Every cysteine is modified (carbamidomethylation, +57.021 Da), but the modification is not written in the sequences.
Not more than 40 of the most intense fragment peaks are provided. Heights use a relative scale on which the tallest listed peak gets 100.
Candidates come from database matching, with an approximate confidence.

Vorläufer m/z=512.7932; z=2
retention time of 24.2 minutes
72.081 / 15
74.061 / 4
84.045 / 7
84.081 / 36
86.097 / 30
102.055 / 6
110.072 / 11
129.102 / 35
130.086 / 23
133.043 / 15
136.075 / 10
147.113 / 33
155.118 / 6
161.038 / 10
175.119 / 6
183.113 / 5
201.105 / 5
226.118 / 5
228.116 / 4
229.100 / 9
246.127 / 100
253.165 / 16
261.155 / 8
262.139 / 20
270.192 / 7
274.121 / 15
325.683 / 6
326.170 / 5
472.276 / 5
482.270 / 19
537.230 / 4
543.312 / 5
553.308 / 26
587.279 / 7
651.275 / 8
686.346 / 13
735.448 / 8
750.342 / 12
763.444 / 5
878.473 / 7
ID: IRPDAPLDK - very strong
Mods: none
Elemental formula: C45H77N13O14
Mass error: +0.5 ppm
Matched intensity: 50%
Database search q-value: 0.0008
Source protein: Alcohol dehydrogenase 5-like (LOC115569221, A0A671YHK2)
Location: 196-204
Neutral mass: 1023.572 Da
Assigned peaks:
84.08  K-NH3 immonium
86.10  L/I immonium
129.10  y1-H2O
130.09  y1-NH3
147.11  y1
253.17  b2-NH3
262.14  y2
270.19  b2
325.68  b6^2+
326.17  internal-PLD
472.28  y4
482.27  b4
543.31  y5
553.31  b5
735.45  a7
763.44  b7
878.47  b8
Probably co-isolated: CIVNM[Oxidation]EGGK/2 at m/z 512.23, with y3 261.16, b2 274.12, y5 537.23, y6 651.28, y7 750.34

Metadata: Species: Sparus aurata. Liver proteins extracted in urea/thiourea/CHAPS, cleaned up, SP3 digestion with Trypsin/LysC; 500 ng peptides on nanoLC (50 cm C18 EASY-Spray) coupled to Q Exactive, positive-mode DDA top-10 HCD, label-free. Protease: trypsin. What were the spectra measured on? Q Exactive.